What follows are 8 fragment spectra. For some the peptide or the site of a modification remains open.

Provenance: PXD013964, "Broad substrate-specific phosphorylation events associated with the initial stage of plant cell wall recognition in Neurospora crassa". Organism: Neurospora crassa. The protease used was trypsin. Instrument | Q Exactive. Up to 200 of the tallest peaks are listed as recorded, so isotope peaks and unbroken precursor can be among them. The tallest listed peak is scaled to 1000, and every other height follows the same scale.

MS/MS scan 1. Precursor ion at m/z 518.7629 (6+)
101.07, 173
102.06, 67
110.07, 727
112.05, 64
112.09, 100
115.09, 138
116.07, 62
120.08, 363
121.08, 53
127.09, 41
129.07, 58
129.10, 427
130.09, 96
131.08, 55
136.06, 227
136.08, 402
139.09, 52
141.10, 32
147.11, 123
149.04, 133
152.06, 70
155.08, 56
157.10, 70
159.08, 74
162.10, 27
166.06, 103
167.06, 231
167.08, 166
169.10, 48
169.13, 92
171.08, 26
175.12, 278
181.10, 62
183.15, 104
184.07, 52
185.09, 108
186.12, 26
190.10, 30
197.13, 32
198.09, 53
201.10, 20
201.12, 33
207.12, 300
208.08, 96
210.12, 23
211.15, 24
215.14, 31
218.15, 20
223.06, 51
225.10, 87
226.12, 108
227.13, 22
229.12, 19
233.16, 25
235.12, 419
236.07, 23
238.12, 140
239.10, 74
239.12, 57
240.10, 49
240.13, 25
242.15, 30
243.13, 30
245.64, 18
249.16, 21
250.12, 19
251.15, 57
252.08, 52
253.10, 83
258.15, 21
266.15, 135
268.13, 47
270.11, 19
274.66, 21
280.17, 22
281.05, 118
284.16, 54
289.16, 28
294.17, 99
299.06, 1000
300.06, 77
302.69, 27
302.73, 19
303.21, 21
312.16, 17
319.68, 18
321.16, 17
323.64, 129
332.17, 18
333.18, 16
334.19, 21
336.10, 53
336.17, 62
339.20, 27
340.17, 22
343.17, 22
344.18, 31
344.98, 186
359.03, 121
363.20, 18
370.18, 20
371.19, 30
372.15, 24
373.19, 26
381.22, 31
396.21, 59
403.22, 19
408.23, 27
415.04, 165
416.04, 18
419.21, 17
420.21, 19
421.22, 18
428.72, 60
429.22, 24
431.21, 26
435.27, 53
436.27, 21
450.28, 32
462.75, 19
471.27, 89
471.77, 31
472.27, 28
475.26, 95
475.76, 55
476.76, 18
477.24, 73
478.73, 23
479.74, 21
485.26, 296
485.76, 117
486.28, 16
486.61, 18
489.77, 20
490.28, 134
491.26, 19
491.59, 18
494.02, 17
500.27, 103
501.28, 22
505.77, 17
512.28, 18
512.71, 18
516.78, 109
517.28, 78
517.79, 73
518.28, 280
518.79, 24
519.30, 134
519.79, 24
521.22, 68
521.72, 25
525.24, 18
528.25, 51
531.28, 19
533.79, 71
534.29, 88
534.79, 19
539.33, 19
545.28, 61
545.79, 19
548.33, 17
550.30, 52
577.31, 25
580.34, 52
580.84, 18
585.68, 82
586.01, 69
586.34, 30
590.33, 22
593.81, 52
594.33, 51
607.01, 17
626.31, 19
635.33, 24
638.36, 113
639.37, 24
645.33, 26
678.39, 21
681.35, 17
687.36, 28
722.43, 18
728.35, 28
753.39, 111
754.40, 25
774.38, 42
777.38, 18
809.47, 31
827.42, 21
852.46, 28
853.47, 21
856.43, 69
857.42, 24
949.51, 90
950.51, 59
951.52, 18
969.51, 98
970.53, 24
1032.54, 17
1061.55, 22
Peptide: KLGHSEFGLPIQSAAPSTPGT[Phospho]PVDSTFKR at M+2
Certainty: 0.75
Could also be: none of these 0.25
Fragment annotation: y1 175.12; y2 303.21; y3 450.28; y5 638.36; y5^2+ 319.68; y6 753.39; y7 852.46; y8 949.51; y8^2+ 475.26; b8 856.43; b8^2+ 428.72; b9 969.51; b9^2+ 485.26; b10^2+ 533.79; b11^2+ 590.33; y9-H3PO4 1032.54; y9-H3PO4^2+ 516.78; y10-H3PO4^2+ 545.28; y11-H3PO4^2+ 593.81; b3-H2O^2+ 141.10; b4-NH3^2+ 210.12; b8-NH3^2+ 420.21; int AAP 240.13; int PVD 312.16; int PGT[Phospho] 336.10; int PIQ 339.20; Q immonium 101.07; E immonium 102.06; H immonium 110.07; R-NH3 immonium 112.09; F immonium 120.08; F immonium isotope 121.08; y8^2+ isotope 475.76; b9^2+ isotope 485.76; y9-H3PO4^2+ isotope 517.28; b10^2+ isotope 534.29; b10^2+ 2nd isotope 534.79; y10-H3PO4^2+ isotope 545.79; y5 isotope 639.37; y6 isotope 754.40; y8 isotope 950.51; y8 2nd isotope 951.52

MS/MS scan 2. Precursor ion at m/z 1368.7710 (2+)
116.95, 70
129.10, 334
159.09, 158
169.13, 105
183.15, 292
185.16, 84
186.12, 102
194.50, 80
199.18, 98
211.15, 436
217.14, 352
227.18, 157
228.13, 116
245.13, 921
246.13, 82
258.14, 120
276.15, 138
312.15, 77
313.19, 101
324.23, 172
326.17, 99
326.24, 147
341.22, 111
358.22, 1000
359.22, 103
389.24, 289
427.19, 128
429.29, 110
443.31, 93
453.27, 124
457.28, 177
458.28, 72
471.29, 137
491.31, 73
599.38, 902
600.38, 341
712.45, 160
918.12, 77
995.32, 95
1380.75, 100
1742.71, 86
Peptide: IMLLVQAGKPVDDWIETLLPLLEK at M+2
Certainty: 0.85
Could also be: none of these 0.15
Fragment annotation: y2 276.15; y3 389.24; y5 599.38; y6 712.45; b2 245.13; b3 358.22; b4 471.29; b13 1380.75; y1-H2O 129.10; y2-H2O 258.14; a2 217.14; int LP-CO 183.15; int GK 186.12; int LL-CO 199.18; int LP 211.15; int LL 227.18; int VQ 228.13; int PVD 312.15; int LLP 324.23; int LLV 326.24; int MLLV 457.28; W immonium 159.09; b2 isotope 246.13; b3 isotope 359.22; y5 isotope 600.38

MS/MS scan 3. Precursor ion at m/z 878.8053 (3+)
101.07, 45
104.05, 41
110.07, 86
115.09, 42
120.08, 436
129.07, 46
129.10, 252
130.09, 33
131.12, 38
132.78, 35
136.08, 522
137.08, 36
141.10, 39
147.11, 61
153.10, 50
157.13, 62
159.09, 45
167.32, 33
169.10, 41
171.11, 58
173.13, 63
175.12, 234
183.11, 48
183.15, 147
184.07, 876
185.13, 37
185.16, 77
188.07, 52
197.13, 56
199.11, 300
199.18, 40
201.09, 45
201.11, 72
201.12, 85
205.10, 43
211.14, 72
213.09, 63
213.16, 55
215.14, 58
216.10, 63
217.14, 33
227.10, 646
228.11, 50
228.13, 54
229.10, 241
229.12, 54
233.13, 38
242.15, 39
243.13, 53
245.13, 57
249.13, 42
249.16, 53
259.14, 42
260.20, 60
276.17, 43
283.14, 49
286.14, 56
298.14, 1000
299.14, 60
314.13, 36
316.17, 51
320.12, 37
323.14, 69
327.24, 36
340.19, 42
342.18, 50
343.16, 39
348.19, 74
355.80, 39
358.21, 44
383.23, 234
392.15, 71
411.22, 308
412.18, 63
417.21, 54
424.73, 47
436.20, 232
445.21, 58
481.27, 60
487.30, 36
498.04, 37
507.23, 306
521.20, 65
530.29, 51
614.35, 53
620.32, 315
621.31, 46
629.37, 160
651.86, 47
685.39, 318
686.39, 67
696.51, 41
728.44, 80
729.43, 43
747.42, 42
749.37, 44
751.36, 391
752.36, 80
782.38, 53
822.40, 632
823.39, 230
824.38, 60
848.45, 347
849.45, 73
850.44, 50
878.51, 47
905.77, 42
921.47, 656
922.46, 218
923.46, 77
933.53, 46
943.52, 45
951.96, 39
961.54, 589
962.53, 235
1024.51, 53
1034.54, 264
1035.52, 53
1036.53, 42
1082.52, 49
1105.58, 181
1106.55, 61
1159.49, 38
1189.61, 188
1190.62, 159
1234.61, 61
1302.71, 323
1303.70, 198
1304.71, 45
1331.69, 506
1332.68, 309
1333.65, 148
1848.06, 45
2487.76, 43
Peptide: KGDTVAIYLPMIPEAIVAMLAC[Carbamidomethyl]TR at M+1
Certainty: 0.99
Could also be: none
Fragment annotation: y1 175.12; y2 276.17; y3 436.20; y4 507.23; y5 620.32; y6 751.36; y7 822.40; y8 921.47; y9 1034.54; y10 1105.58; y11 1234.61; y12 1331.69; b7 685.39; b8 848.45; b8^2+ 424.73; b9 961.54; b9^2+ 481.27; b11 1189.61; b12 1302.71; b12^2+ 651.86; y2-NH3 259.14; b2-NH3 169.10; b3-H2O 283.14; b9-H2O 943.52; a9 933.53; int AI-CO 157.13; int VA 171.11; int TV-CO 173.13; int TV-H2O 183.11; int LP-CO 183.15; int AI 185.13; int IV-CO 185.16; int PE-CO 199.11; int EA 201.09; int PM-CO 201.11; int TV 201.12; int LP 211.14; int IV 213.16; int MI-CO 217.14; int PE 227.10; int PM 229.10; int MI 245.13; int PEA 298.14; int AML 316.17; int IPE 340.19; int LPM 342.18; int AIY 348.19; int IPEA 411.22; M immonium 104.05; Y immonium 136.08; Y immonium isotope 137.08; int PE isotope 228.11; int PEA isotope 299.14; y6 isotope 752.36; y7 isotope 823.39; b8 isotope 849.45; b11 isotope 1190.62; y12 isotope 1332.68

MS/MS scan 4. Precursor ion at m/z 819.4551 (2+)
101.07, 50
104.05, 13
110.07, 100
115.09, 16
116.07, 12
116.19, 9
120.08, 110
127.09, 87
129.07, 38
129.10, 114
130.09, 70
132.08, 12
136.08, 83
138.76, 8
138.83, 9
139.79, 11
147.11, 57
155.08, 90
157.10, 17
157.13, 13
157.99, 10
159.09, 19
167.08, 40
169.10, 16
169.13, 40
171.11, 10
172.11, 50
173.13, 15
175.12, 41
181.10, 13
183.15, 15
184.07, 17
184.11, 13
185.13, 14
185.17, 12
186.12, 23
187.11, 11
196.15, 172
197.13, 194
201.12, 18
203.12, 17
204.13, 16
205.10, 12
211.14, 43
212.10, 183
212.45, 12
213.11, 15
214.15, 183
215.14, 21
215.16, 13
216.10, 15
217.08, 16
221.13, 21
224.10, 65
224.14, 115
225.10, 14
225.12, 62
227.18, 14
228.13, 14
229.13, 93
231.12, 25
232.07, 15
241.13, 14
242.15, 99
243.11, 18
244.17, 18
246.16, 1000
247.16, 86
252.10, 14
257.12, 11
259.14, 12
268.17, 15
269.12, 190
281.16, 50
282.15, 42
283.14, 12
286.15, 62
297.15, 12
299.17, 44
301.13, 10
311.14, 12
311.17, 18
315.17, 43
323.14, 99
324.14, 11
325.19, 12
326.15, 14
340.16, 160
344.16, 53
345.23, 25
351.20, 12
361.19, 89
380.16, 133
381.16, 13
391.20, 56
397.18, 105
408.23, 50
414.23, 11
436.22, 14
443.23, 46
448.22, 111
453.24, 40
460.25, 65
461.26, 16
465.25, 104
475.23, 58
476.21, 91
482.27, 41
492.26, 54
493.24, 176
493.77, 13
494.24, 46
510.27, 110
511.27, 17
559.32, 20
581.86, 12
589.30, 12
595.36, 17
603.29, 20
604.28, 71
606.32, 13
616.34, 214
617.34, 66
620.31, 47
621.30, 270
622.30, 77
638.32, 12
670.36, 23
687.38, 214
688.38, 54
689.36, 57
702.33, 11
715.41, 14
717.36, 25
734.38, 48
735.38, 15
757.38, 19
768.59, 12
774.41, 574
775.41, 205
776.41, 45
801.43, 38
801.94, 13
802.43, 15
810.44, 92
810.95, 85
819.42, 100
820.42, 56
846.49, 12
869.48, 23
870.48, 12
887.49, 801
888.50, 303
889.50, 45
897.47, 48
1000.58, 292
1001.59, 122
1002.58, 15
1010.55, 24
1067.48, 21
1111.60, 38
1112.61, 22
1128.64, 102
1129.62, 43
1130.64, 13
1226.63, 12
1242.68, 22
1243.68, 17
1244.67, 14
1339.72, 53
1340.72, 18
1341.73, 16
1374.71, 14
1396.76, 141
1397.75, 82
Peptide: QLGPNQILSAGVVDGR[Methyl]
Certainty: 0.70
Could also be: none of these 0.30
Fragment annotation: y2 246.16; y3 361.19; y4 460.25; y5 559.32; y6 616.34; y7 687.38; y8 774.41; y9 887.49; y10 1000.58; y11 1128.64; y12 1242.68; y13 1339.72; y14 1396.76; b2 242.15; b3 299.17; b5 510.27; b6 638.32; y1-NH3 172.11; y2-NH3 229.13; y3-NH3 344.16; y4-NH3 443.23; y8-NH3 757.38; y9-H2O 869.48; y11-NH3 1111.60; b2-H2O 224.14; b2-NH3 225.12; b3-H2O 281.16; b3-NH3 282.15; b5-H2O 492.26; b5-NH3 493.24; b6-H2O 620.31; b6-NH3 621.30; b7-NH3 734.38; b8-H2O 846.49; a1 101.07; a2 214.15; a5 482.27; precursor-H2O^2+ 810.44; int GP-CO 127.09; int AG 129.07; int GV-CO 129.10; int GP 155.08; int GV 157.10; int LG 171.11; int LS-CO 173.13; int PN-CO 184.11; int LS 201.12; int PN 212.10; int SAG 216.10; int IL 227.18; int AGV 228.13; int NQ 243.11; int LGP 268.17; int GPN 269.12; int SAGV 315.17; int PNQ 340.16; int GPNQ 397.18; int PNQI 453.24; int PN isotope 213.11; a2 isotope 215.16; y2 isotope 247.16; y4 isotope 461.26; y6 isotope 617.34; b6-NH3 isotope 622.30; y8 isotope 775.41; precursor-H2O^2+ isotope 810.95; y9-H2O isotope 870.48; y9 isotope 888.50; y9 2nd isotope 889.50; y10 isotope 1001.59; y10 2nd isotope 1002.58; y11-NH3 isotope 1112.61; y12 isotope 1243.68; y13 isotope 1340.72; y13 2nd isotope 1341.73

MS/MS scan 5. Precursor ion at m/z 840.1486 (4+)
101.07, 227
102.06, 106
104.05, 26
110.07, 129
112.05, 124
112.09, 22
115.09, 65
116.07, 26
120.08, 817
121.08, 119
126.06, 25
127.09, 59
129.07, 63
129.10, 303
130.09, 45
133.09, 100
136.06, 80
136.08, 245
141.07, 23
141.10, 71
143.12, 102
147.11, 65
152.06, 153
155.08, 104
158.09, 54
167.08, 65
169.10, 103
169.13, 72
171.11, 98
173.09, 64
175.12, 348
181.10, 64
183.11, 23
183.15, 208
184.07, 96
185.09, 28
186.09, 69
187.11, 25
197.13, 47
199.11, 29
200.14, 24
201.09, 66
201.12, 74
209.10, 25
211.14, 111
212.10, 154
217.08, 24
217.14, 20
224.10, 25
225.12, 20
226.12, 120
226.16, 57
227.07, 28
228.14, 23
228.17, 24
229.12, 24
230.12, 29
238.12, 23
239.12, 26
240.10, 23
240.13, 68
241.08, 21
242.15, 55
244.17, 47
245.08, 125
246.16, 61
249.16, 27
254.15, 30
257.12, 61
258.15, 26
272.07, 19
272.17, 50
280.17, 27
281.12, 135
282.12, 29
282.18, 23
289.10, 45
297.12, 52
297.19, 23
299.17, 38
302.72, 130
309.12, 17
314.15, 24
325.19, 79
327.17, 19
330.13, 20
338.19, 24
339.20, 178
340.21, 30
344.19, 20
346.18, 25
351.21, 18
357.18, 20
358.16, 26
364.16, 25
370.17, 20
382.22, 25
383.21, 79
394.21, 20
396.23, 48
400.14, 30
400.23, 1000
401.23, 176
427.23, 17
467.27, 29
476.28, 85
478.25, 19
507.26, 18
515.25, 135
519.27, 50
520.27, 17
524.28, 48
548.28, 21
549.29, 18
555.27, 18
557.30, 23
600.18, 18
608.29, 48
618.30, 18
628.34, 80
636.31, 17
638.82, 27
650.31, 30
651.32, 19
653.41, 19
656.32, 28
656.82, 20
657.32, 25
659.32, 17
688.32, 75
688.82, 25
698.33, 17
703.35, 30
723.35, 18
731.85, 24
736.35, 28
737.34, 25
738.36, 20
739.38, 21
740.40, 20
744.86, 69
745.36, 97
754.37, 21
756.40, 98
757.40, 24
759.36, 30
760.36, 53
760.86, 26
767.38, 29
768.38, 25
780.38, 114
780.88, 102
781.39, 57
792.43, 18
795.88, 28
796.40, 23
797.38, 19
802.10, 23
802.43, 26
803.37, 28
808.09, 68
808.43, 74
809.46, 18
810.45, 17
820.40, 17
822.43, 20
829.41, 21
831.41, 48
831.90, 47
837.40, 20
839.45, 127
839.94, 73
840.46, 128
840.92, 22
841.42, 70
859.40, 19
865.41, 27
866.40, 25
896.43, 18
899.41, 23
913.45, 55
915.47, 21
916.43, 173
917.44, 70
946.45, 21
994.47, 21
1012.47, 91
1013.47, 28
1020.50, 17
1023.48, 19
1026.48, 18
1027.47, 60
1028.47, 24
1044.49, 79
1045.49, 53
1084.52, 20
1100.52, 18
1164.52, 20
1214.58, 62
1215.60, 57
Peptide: GPVAGHMSQFTS[Phospho]PNLAPIQQGLQC[Carbamidomethyl]QLDPQR at M+2
Certainty: 0.80
Could also be: GPVAGHMSQFT[Phospho]SPNLAPIQQGLQC[Carbamidomethyl]QLDPQR at M+2 0.15
Same sequence; the site is what is uncertain.
Fragment annotation, assuming the first: y1 175.12; y3 400.23; y4 515.25; y5 628.34; y6 756.40; y7 916.43; y8 1044.49; y10 1214.58; b2 155.08; b3 254.15; b4 325.19; b5 382.22; b6 519.27; b7 650.31; b8 737.34; b9 865.41; b10 1012.47; y1-NH3 158.09; y3-NH3 383.21; y6-NH3 739.38; y7-NH3 899.41; y8-H2O 1026.48; y8-NH3 1027.47; b10-H2O 994.47; a2 127.09; a3 226.16; a4 297.19; int VAG 228.14; int LAP 282.18; int NLA 299.17; int QQG 314.15; int PIQ 339.20; int QLD 357.18; int PNLA 396.23; int PIQQ 467.27; int PIQQG 524.28; Q immonium 101.07; M immonium 104.05; H immonium 110.07; R-NH3 immonium 112.09; F immonium 120.08; F immonium isotope 121.08; int PIQ isotope 340.21; y3 isotope 401.23; b6 isotope 520.27; y6 isotope 757.40; y7 isotope 917.44; b10 isotope 1013.47; y8-NH3 isotope 1028.47; y8 isotope 1045.49

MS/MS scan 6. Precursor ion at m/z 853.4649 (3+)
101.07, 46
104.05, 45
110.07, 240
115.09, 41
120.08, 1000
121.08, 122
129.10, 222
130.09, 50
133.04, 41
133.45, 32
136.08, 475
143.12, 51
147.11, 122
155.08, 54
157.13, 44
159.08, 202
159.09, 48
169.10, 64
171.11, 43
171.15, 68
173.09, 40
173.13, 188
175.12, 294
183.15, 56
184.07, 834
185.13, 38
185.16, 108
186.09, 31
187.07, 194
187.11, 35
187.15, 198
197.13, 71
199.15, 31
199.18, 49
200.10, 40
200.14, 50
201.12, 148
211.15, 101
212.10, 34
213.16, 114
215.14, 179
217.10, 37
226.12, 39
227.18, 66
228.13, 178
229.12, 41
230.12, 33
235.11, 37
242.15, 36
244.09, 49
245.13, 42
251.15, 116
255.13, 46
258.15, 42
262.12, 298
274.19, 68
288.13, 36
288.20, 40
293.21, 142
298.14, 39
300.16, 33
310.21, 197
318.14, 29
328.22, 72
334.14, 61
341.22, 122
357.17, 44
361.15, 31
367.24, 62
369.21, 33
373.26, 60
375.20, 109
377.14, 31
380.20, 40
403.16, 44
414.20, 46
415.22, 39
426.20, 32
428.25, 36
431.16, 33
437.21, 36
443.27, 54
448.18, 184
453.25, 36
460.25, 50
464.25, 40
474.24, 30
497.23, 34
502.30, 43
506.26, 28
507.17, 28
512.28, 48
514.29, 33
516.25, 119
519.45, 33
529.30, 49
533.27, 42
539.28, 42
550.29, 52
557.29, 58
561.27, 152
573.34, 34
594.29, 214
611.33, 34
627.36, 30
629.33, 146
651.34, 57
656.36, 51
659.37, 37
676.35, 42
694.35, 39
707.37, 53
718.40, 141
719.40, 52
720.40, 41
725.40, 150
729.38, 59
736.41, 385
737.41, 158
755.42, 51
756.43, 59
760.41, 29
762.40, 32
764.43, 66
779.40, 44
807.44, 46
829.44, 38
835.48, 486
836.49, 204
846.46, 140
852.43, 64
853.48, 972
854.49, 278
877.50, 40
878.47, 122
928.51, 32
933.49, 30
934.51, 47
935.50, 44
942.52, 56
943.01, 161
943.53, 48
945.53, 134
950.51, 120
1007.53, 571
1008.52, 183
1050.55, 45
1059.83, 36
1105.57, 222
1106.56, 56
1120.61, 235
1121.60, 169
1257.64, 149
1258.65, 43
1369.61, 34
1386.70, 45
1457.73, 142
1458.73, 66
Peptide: DAFNLILTIVAEHLGDVPHEVVR at M+1
Certainty: 0.99
Could also be: none
Fragment annotation: y1 175.12; y2 274.19; y3 373.26; y4 502.30; y6 736.41; y7 835.48; y8 950.51; y9 1007.53; y10 1120.61; y11^2+ 629.33; y12 1386.70; y13 1457.73; y13^2+ 729.38; y17^2+ 942.52; b2 187.07; b3 334.14; b4 448.18; b5 561.27; b13^2+ 719.40; y6-H2O 718.40; y8-NH3 933.49; b4-NH3 431.16; a2 159.08; a5 533.27; int VAE 300.16; int ILT-H2O 310.21; int ILT 328.22; int NLI 341.22; int FNL 375.20; int EHL 380.20; int VAEH 437.21; H immonium 110.07; F immonium 120.08; F immonium isotope 121.08; y6 isotope 737.41; y7 isotope 836.49; y13 isotope 1458.73

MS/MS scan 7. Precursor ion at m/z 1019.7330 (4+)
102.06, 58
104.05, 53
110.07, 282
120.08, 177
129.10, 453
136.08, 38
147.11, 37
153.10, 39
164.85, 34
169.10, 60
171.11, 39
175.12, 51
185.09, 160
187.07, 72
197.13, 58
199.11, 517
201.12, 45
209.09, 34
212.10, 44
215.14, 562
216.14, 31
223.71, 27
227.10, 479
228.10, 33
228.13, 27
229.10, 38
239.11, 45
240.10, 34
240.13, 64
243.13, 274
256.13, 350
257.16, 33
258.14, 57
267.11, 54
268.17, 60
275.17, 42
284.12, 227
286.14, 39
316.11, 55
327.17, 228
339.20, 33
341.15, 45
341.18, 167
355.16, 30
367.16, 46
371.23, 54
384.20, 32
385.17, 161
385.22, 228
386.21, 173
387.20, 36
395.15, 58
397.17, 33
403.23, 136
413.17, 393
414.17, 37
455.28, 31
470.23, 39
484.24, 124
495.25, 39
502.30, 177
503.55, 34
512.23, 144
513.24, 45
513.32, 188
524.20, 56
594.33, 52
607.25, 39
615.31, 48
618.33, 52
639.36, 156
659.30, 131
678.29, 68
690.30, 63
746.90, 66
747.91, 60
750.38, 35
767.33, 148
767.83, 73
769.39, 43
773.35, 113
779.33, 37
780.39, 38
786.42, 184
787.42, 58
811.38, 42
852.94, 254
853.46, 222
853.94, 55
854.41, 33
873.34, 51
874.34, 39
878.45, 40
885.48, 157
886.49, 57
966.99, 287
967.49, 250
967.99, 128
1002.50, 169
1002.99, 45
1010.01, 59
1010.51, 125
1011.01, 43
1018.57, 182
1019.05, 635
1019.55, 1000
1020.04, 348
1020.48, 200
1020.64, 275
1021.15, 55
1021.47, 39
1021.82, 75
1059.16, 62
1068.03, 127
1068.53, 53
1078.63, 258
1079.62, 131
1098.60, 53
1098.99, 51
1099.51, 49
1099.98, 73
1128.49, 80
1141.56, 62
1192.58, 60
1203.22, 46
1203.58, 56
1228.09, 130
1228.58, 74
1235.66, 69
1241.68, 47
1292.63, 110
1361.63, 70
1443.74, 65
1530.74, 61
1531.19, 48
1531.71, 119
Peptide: IEPEGEVFNPNEHEATFMAPMPDKEHNVVFHVQQK at M+1
Certainty: 0.70
Could also be: IEPEGEVFN[Deamidated]PNEHEATFMAPMPDKEHNVVFHVQQK 0.15; IEPEGEVFNPN[Deamidated]EHEATFMAPMPDKEHNVVFHVQQK 0.15
Either deamidation, or the instrument picked a heavier isotope.
Fragment annotation, assuming the first: y1 147.11; y2 275.17; y3 403.23; y4 502.30; y5 639.36; y6 786.42; y7 885.48; y9 1098.60; y10 1235.66; y10^2+ 618.33; y12^2+ 746.90; y14^2+ 852.94; y16^2+ 966.99; y17^2+ 1002.50; y18^2+ 1068.03; y19^2+ 1141.56; y26^2+ 1530.74; b2 243.13; y1-H2O 129.10; y2-NH3 258.14; y3-H2O 385.22; y3-NH3 386.21; y6-NH3 769.39; a2 215.14; int PEG 284.12; int EGE 316.11; int PNE 341.15; int PDK 341.18; int VFH 384.20; int EPEG 413.17; int PDKE 470.23; int PEGEV 512.23; int PEGEVF 659.30; E immonium 102.06; M immonium 104.05; H immonium 110.07; F immonium 120.08; int EPEG isotope 414.17; int PEGEV isotope 513.24; y6 isotope 787.42; y7 isotope 886.49; y16^2+ isotope 967.49; y16^2+ 2nd isotope 967.99; y17^2+ isotope 1002.99; y18^2+ isotope 1068.53

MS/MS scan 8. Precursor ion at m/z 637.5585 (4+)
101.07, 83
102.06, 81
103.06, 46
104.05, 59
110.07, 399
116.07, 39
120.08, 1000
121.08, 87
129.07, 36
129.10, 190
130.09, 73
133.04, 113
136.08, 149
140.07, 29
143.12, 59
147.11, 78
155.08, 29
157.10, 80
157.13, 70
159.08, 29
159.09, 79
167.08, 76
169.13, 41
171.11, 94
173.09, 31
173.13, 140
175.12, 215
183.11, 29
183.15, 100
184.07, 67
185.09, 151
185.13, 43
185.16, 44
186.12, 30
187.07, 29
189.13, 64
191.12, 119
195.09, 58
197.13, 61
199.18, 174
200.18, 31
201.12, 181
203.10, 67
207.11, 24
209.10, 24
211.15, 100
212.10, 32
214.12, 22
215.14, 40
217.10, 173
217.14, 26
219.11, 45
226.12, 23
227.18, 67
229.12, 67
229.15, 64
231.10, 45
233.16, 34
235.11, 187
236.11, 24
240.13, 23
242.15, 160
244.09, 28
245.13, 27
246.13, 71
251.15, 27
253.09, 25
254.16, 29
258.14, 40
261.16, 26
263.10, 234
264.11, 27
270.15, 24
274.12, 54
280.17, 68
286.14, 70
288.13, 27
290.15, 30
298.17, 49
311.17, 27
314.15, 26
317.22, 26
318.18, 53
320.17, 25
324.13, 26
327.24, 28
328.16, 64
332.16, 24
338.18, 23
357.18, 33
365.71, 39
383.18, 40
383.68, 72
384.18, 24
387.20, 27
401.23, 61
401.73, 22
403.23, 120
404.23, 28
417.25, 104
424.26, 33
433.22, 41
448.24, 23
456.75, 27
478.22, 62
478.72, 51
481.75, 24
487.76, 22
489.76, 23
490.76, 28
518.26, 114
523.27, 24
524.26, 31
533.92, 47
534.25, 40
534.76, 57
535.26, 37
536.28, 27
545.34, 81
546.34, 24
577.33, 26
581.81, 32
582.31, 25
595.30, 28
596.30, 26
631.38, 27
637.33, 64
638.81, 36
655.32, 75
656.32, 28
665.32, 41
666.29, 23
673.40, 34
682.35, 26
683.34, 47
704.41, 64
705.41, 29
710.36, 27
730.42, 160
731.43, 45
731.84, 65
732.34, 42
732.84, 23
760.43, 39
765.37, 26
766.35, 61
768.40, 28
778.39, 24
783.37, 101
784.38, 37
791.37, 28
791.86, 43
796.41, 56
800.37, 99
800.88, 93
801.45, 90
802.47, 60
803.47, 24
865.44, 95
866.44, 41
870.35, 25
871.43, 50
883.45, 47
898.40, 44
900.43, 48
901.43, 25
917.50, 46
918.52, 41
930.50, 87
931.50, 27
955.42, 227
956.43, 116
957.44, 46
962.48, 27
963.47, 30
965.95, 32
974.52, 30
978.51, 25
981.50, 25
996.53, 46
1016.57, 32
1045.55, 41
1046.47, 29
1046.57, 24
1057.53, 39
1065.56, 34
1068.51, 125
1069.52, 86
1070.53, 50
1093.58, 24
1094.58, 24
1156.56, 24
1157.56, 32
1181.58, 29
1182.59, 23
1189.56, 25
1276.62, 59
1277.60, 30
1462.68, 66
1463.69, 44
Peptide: FDLGALMSLHGESGSDEAGQKVE[Methyl]R
Certainty: 0.85
Could also be: none of these 0.15
Fragment annotation: y1 175.12; y2 318.18; y3 417.25; y4 545.34; y5 673.40; y6 730.42; y6^2+ 365.71; y7 801.45; y7^2+ 401.23; y8 930.50; y9^2+ 523.27; y12 1276.62; y14 1462.68; y14^2+ 731.84; y15^2+ 800.37; y15^3+ 533.92; y17^2+ 900.43; y18^2+ 965.95; b2 263.10; y8-H2O^2+ 456.75; y15-H2O^2+ 791.37; y15-NH3^2+ 791.86; a2 235.11; int LGA 242.15; int DLG 286.14; int LMS-H2O 314.15; int SLH-H2O 320.17; int HGE 324.13; int LMS 332.16; int SLH 338.18; int DLGA 357.18; Q immonium 101.07; E immonium 102.06; M immonium 104.05; H immonium 110.07; F immonium 120.08; F immonium isotope 121.08; a2 isotope 236.11; b2 isotope 264.11; y7^2+ isotope 401.73; y15^3+ isotope 534.25; y4 isotope 546.34; y6 isotope 731.43; y15^2+ isotope 800.88; y8 isotope 931.50; y14 isotope 1463.69